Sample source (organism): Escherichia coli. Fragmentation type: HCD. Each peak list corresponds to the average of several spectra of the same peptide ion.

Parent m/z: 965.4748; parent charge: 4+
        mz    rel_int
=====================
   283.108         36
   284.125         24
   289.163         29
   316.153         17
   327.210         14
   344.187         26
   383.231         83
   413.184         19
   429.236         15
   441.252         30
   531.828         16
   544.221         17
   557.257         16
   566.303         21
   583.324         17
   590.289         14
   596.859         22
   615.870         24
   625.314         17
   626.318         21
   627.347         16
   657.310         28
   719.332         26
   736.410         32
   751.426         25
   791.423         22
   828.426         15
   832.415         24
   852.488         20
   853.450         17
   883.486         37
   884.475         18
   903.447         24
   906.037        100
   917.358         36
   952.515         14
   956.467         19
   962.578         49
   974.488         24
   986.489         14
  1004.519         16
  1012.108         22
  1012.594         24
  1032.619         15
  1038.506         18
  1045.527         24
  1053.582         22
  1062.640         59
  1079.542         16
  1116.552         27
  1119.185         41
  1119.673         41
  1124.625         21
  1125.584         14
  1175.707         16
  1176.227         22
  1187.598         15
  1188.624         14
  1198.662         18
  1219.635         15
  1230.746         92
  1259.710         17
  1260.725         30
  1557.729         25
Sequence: DQVALAVSEMDRVTQQN[Deamidated]ASLVQESAAAAAALEEQASR (probable)
Calculated monoisotopic mass: 3857.8701 Da
Bond coverage: 8 of 36
From protein: Methyl-accepting chemotaxis protein II (tar, P07017)
Position in protein: 469-505
Residues whose order the peaks leave open: D1-A25, E33-R37
Fragment matches: y(5) = 590.289 | y(6) = 719.332 | y(7) = 832.415 | y(8) = 903.447 | y(9) = 974.488 | y(10) = 1045.527 | y(11) = 1116.552 | y(12) = 1187.598